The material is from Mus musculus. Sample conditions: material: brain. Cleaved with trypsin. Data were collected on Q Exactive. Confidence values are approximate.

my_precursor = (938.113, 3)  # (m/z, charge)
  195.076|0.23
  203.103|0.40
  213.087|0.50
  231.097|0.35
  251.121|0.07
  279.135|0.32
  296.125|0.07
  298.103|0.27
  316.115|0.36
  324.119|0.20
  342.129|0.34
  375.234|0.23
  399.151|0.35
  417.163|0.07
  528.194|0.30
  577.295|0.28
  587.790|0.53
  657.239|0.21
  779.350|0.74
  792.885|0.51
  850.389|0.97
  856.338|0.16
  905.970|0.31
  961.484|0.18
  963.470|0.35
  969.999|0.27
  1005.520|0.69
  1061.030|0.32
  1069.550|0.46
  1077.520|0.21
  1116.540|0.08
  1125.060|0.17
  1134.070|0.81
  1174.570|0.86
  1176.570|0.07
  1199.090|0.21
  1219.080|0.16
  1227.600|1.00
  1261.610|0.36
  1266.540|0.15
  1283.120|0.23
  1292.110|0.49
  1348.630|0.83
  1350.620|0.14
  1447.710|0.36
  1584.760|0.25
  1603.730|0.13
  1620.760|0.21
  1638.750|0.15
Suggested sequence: ETEGEEQAQLLHVSSPNLASDSDLSR, probability 0.99
Elemental formula: C115H186N34O48; Bonds covered: 18 of 25; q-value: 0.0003; Protein match: Potassium voltage-gated channel subfamily A member 1 (Kcna1, P16388); Residues: 418-443; Taxon: Mus musculus; Precursor neutral mass: 2811.317 Da
Matched peaks:
- a2, 203.103
- b2-18, 213.087
- b2, 231.097
- internal EGE-18, 298.103
- internal EGE, 316.115
- b3-18, 342.129
- y3, 375.234
- b4-18, 399.151
- b4, 417.163
- b5-18, 528.194
- y5, 577.295
- y11^2+, 587.790
- b6-18, 657.239
- y7, 779.350
- y15^2+, 792.885
- y8, 850.389
- b8-18, 856.338
- y17^2+, 905.970
- y18-17^2+, 961.484
- y9, 963.470
- y18^2+, 969.999
- y19^2+, 1005.520
- y20-17^2+, 1061.030
- y20^2+, 1069.550
- y10, 1077.520
- y21-18^2+, 1125.060
- y21^2+, 1134.070
- y11, 1174.570
- y12, 1261.610
- y24-17^2+, 1283.120
- y13, 1348.630
- y14, 1447.710
- y15, 1584.760
- b15-18, 1620.760
- b15, 1638.750